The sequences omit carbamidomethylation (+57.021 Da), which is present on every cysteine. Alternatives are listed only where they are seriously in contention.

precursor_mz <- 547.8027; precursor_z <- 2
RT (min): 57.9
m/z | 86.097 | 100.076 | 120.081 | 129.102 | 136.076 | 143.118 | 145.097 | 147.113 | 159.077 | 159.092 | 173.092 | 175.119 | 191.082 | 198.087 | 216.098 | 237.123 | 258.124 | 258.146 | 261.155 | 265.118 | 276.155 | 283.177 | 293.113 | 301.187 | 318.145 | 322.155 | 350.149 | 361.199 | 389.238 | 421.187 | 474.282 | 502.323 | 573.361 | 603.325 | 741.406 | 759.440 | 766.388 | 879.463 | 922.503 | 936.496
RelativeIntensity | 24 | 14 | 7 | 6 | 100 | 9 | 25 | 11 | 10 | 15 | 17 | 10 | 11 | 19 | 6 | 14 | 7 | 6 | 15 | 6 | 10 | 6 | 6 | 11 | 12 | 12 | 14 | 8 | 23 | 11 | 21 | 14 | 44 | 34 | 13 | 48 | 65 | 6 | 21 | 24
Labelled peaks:
147.113: y1
276.155: y2
389.238: y3
502.323: y4
573.361: y5
759.440: y6
922.503: y7
173.092: b2
129.102: y1-H2O
258.146: y2-H2O
318.145: b3-H2O
145.097: a2
237.123: int TY-CO
258.124: int WA
265.118: int TY
322.155: int YW-CO
350.149: int YW
421.187: int YWA
86.097: imm L/I
136.076: imm Y
159.092: imm W
Peptide: ATYWAILEK
Match confidence: 0.90
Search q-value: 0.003
Organism: Sordaria macrospora
Termini: one end was not made by the enzyme
Order not shown by the fragments: A1-T2

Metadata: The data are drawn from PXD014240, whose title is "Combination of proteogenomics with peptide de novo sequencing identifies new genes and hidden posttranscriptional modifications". The biological material was derived from Sordaria macrospora. The sample: strain: R19027 (wild type); genotype: wild type; genome: PRJNA391581; material: mycelium; time: 7 days; medium: BMM liquid medium; method: trypsin digestion, pH 8. Protease used: trypsin.